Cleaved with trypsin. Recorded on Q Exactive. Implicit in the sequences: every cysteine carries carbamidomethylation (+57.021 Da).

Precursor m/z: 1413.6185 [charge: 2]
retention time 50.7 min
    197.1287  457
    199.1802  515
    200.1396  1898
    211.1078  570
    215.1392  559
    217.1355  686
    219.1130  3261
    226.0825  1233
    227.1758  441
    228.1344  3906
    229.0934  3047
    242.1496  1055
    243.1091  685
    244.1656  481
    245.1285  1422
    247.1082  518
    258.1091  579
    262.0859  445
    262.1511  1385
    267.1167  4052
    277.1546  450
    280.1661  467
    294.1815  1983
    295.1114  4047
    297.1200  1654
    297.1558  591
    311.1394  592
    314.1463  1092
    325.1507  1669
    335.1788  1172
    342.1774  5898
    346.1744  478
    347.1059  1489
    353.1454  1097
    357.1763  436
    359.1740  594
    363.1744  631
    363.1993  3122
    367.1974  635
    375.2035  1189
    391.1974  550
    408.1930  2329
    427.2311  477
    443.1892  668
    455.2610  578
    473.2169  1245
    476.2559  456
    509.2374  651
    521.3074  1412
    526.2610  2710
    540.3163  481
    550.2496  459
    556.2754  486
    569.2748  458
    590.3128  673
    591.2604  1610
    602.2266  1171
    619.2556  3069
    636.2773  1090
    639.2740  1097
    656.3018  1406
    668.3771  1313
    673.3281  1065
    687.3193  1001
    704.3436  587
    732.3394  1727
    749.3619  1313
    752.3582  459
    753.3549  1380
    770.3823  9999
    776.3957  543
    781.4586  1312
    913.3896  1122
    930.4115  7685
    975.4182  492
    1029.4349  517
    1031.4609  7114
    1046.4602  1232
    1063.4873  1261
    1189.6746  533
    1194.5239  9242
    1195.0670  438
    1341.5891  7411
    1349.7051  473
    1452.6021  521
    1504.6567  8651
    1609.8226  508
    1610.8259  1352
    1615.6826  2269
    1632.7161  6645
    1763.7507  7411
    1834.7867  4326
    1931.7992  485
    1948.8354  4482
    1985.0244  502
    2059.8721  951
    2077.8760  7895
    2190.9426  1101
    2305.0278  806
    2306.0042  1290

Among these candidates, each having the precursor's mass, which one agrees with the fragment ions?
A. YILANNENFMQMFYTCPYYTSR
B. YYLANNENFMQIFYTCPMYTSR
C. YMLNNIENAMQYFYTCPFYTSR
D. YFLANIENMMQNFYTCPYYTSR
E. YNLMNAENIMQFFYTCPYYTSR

Option C, YMLNNIENAMQYFYTCPFYTSR. The b and y ion matches total 4 for A, 3 for B, 21 for C, 4 for D and 12 for E.

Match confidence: 0.99
Assigned peaks:
200.1396  int LN-CO
217.1355  int PF-CO
228.1344  int LN
229.0934  int NN
245.1285  int PF
262.0859  int TC
262.1511  y2
267.1167  a2
295.1114  b2
311.1394  int YF
342.1774  int LNN
346.1744  y3-NH3
357.1763  int NIE
359.1740  int MLN
363.1993  y3
408.1930  b3
455.2610  int LNNI
473.2169  int MLNN
509.2374  y4-NH3
526.2610  y4
619.2556  b5-NH3
636.2773  b5
656.3018  y5-NH3
673.3281  y5
732.3394  b6-NH3
749.3619  b6
753.3549  y6-NH3
770.3823  y6
913.3896  y7-NH3
930.4115  y7
975.4182  b8-NH3
1031.4609  y8
1046.4602  b9-NH3
1063.4873  b9
1194.5239  b10
1341.5891  y10
1504.6567  y11
1615.6826  b13-NH3
1632.7161  b13
1763.7507  y13
1834.7867  y14
1931.7992  y15-NH3
1948.8354  y15
2059.8721  y16-H2O
2077.8760  y16
2190.9426  y17
Likely also present: IIQNAEATFNINEQSEQIIFNIFK (2+), giving b2 227.1758, y2 294.1815, y4 521.3074, b5 540.3163, y5 668.3771, y6 781.4586, y13 1609.8226